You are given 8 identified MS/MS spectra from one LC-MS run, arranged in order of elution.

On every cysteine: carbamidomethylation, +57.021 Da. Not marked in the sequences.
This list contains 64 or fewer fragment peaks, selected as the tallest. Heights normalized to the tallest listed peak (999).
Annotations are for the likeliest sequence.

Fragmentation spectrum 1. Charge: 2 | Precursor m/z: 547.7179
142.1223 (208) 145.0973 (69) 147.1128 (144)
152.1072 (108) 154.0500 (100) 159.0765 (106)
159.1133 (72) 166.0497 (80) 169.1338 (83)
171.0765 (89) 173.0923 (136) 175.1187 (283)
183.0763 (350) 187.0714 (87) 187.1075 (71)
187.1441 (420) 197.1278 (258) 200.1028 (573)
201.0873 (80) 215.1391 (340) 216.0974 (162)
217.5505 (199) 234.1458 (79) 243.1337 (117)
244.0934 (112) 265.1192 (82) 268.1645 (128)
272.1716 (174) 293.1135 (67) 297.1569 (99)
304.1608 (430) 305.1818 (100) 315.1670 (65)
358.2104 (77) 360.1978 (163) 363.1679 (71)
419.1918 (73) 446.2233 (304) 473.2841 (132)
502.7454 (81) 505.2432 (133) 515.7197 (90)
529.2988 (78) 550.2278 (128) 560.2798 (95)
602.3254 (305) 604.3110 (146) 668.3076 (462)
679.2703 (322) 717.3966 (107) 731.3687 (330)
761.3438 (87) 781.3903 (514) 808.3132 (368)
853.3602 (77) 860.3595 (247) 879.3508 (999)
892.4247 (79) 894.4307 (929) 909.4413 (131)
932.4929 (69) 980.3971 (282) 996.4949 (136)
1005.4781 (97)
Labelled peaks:
m/z 147.1128: y1 +K
m/z 860.3595: y6
m/z 171.0765: b2-CH4SO
m/z 515.7197: precursor-CH4SO^2
Proposed sequence: SM(ox)CENFYK, probability 90%
Elemental formula: C46H67N11O16S2
Precursor mass error: +0.3 ppm
Intensity explained: 5%
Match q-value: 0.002
Probable co-eluting peptide: AQYEEIANR, 2+, precursor 547.27. Ions: y1 175.1187, b2 200.1028, y3 360.1978, b3 363.1679, y4 473.2841, y5 602.3254, y6 731.3687, y7 894.4307

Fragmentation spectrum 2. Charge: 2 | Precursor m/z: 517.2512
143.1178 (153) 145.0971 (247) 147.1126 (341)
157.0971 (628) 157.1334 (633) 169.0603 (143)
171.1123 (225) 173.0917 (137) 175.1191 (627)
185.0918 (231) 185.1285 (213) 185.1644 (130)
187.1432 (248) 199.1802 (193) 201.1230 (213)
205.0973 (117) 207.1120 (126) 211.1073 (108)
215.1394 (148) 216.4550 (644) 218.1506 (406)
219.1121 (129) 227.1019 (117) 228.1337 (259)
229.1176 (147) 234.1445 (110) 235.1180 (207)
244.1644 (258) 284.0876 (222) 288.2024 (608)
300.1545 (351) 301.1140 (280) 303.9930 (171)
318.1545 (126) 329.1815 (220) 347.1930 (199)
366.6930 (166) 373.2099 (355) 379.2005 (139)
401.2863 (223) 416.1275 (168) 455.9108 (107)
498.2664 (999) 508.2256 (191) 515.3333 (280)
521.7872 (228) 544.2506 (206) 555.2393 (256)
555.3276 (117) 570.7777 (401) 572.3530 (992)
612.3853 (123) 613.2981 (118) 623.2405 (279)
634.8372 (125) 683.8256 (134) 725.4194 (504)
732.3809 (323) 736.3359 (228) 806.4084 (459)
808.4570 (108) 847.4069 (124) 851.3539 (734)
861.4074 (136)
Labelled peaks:
m/z 175.1191: y1 +R
m/z 498.2664: y4 +PPE
m/z 613.2981: y5 +D
m/z 861.4074: y7 +FT
m/z 173.0917: b2 +TA
m/z 145.0971: a2
Proposed sequence: TAFTDPPER, probability 90%
Elemental formula: C45H68N12O16
Precursor mass error: +0.2 ppm
Intensity explained: 13%
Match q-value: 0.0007

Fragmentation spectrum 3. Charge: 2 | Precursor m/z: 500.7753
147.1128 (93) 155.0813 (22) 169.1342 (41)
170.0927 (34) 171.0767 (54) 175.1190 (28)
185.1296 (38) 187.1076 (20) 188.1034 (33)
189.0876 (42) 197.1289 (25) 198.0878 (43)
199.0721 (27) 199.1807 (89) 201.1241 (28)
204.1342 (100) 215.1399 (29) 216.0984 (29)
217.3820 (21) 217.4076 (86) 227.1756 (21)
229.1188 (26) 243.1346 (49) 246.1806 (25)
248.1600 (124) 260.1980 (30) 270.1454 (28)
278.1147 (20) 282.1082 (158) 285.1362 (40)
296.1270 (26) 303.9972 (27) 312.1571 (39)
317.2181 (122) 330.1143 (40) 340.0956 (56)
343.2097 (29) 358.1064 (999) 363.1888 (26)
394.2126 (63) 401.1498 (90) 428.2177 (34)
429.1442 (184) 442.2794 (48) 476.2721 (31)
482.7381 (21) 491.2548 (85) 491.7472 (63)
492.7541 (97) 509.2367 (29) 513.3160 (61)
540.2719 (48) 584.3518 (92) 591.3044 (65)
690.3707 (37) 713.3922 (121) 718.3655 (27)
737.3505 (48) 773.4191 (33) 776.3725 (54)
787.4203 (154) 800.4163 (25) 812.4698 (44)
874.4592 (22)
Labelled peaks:
m/z 175.1190: y1 +R
m/z 343.2097: y3 +AP
m/z 442.2794: y4 +V
m/z 513.3160: y5 +A
m/z 584.3518: y6 +A
m/z 713.3922: y7 +E
m/z 812.4698: y8 +V
m/z 189.0876: b2 +TS
m/z 171.0767: b2-H2O
m/z 270.1454: b3-H2O
Proposed sequence: TSVEAAVAPR, probability 90%
Elemental formula: C42H73N13O15
Precursor mass error: +1.1 ppm
Intensity explained: 13%
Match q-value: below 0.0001

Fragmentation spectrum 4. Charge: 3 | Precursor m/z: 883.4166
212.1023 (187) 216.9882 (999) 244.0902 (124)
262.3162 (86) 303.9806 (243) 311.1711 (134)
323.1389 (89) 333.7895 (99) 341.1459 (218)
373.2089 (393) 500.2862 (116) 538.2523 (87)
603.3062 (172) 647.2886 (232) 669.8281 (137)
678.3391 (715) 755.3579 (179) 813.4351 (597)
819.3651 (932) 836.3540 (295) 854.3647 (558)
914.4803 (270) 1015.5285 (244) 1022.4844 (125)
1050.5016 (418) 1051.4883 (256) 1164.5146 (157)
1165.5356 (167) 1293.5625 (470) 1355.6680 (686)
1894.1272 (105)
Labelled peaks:
m/z 373.2089: y3 +PEK
m/z 603.3062: y5 +TE
m/z 813.4351: y7 +PL
m/z 914.4803: y8 +T
m/z 1015.5285: y9 +T
m/z 1355.6680: y12 +PNE
m/z 678.3391: y12^2
m/z 854.3647: b8
m/z 1164.5146: b11 +PVN
m/z 1293.5625: b12 +E
m/z 647.2886: b12^2
m/z 669.8281: y12-NH3^2
m/z 311.1711: b3-H2O
m/z 836.3540: b8-H2O
m/z 212.1023: internal PN
m/z 341.1459: internal NEP
Proposed sequence: ITNHEDGSPVNEPNETTPLTEPEK, probability 90%
Elemental formula: C111H174N30O45
Precursor mass error: +1.1 ppm
Intensity explained: 58%
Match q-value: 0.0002

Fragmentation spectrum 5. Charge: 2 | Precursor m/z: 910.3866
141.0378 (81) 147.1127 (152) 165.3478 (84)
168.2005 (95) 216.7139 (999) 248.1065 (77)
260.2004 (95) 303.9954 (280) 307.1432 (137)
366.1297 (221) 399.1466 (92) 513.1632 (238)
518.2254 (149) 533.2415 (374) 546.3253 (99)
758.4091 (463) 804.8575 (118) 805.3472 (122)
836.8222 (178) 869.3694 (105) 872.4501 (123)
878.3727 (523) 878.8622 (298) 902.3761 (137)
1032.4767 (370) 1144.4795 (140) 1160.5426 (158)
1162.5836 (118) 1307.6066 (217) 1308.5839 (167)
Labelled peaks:
m/z 147.1127: y1 +K
m/z 260.2004: y2 +L
m/z 546.3253: y6
m/z 758.4091: y8 +PD
m/z 872.4501: y9 +N
m/z 1032.4767: y10 +C
m/z 1160.5426: y11 +Q
m/z 1307.6066: y12 +F
m/z 366.1297: b3 +SDY
m/z 513.1632: b4 +M(ox)
Proposed sequence: SDYM(ox)FQCNPDGSAALK, probability 99%
Elemental formula: C76H114N20O28S2
Precursor mass error: +1.8 ppm
Intensity explained: 33%
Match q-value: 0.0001

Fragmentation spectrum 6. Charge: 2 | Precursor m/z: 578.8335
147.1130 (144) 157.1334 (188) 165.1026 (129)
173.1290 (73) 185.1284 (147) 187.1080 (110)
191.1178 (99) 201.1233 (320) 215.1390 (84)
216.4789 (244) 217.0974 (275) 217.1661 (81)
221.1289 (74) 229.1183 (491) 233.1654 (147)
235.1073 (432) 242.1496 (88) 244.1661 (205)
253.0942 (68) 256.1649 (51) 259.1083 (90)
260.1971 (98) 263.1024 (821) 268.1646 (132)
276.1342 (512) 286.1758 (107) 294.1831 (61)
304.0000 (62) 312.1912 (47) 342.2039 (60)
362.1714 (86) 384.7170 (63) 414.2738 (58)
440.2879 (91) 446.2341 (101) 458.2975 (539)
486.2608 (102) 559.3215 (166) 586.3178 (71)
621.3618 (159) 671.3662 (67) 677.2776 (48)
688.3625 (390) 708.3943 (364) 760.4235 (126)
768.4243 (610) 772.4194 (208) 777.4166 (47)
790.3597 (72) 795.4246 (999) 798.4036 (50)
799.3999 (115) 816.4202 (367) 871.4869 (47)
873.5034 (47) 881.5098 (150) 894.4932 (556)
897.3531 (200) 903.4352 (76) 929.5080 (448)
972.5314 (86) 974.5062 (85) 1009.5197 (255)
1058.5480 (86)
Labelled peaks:
m/z 147.1130: y1 +K
m/z 244.1661: y2 +P
m/z 414.2738: y4 +GL
m/z 586.3178: y6 +GD
m/z 772.4194: y8 +SV
m/z 871.4869: y9 +V
m/z 972.5314: y10 +T
m/z 185.1284: b2 +AL
m/z 286.1758: b3 +T
m/z 268.1646: b3-H2O
m/z 157.1334: a2
Proposed sequence: ALTVSVGDGLPK, probability 90%
Elemental formula: C51H89N13O17
Precursor mass error: +2.2 ppm
Intensity explained: 11%
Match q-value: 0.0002
Probable co-eluting peptide: FDVSSYPTLK, 2+, precursor 578.80. Ions: y2 260.1971, b2 263.1024, b3 362.1714, y4 458.2975, y5 621.3618, y6 708.3943, y7 795.4246, y8 894.4932, y9 1009.5197

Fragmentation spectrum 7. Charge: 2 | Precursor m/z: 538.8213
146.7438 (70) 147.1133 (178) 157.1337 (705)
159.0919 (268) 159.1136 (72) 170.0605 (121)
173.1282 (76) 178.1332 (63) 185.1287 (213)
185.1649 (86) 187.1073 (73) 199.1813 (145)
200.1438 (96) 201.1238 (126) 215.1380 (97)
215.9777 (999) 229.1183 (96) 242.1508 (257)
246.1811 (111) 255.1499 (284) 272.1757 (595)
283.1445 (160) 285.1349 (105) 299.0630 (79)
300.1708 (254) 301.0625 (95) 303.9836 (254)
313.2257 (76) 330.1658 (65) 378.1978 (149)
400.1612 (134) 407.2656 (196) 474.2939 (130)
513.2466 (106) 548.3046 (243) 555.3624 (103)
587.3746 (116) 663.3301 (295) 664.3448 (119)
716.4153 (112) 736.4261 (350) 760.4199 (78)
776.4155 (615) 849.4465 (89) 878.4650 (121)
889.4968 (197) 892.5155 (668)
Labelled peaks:
m/z 147.1133: y1 +K
m/z 407.2656: y3 +FI
m/z 736.4261: y6 +TEV
m/z 892.5155: y8 +GV
m/z 185.1287: b2 +AL
m/z 242.1508: b3 +G
m/z 157.1337: a2
m/z 330.1658: internal VTE
Proposed sequence: ALGVTEVFIK, probability 98%
Elemental formula: C51H85N11O14
Precursor mass error: +0.3 ppm
Intensity explained: 27%
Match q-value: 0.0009

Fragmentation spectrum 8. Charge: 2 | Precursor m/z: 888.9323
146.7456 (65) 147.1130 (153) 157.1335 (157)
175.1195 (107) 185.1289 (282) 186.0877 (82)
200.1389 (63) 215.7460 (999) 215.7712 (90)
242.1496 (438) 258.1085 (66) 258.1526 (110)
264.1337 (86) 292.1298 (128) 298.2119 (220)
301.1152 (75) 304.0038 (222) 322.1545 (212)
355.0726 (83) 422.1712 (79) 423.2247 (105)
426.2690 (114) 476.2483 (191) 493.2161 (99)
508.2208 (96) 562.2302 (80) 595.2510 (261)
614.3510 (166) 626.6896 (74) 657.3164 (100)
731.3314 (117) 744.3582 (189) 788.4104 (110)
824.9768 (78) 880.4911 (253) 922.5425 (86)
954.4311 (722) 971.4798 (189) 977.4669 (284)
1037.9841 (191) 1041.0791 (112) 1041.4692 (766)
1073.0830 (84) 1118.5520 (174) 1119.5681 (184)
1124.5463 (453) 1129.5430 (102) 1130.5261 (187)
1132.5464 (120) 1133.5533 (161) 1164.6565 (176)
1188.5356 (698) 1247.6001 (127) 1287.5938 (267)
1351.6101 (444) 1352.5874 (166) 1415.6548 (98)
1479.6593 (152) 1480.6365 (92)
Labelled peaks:
m/z 175.1195: y1 +R
m/z 322.1545: y2 +M(ox)
m/z 508.2208: y4 +AD
m/z 595.2510: y5 +S
m/z 954.4311: y8 +PYV
m/z 1041.4692: y9 +S
m/z 1188.5356: y10 +F
m/z 1351.6101: y11 +Y
m/z 1479.6593: y12 +Q
m/z 185.1289: b2 +AL
m/z 298.2119: b3 +I
m/z 426.2690: b4 +Q
m/z 977.4669: y9-CH4SO
m/z 1287.5938: y11-CH4SO
m/z 1415.6548: y12-CH4SO
m/z 731.3314: y12-H2O^2
m/z 157.1335: a2
Proposed sequence: ALIQYFSPYVSADM(ox)R, probability 99%
Elemental formula: C81H121N19O24S
Precursor mass error: -2.9 ppm
Intensity explained: 42%
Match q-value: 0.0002
Probable co-eluting peptide: ANDTQEFNLSAYFEK, 2+, precursor 888.91. Ions: y1 147.1130, b2 186.0877, b3 301.1152, y3 423.2247, y6 744.3582, y8 971.4798, y9 1118.5520, y10 1247.6001

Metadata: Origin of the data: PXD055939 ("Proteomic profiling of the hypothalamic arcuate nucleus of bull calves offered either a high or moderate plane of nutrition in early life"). Origin (species): Bos taurus. The study asks how a high versus moderate plane of nutrition from 2 to 12 weeks of age affects the proteome of the hypothalamic arcuate nucleus in dairy bull calves, in the context of earlier reproductive development. Arcuate nucleus tissue was collected at 12 weeks of age from calves in both diet groups and analysed by label-free proteomics, alongside miRNA and mRNA sequencing. Sample conditions: material: hypothalamic arcuate nucleus. Proteolysis: trypsin. The spectra come from Q Exactive HF, and fragmentation was by HCD.